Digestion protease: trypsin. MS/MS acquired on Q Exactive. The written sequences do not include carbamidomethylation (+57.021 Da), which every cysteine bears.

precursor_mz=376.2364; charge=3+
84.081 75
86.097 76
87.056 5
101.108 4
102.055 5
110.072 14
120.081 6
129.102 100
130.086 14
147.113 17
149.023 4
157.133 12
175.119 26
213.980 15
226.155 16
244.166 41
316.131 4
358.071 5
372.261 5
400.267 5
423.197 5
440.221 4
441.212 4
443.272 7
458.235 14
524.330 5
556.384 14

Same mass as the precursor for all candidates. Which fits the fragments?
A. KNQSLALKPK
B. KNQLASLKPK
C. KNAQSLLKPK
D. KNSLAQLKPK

Choice A, KNQSLALKPK. Matches (b and y ions) = 5 for A, 3 for B, 3 for C and 3 for D.

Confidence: 99%
Explained peaks: {"Imm-K-17": 84.081, "Imm-L/I": 86.097, "Imm-N": 87.056, "a1": 101.108, "y1-18": 129.102, "y1-17": 130.086, "y1": 147.113, "y2-18": 226.155, "y2": 244.166, "y3": 372.261, "b4-18": 440.221, "b4-17": 441.212, "b4": 458.235, "y5": 556.384}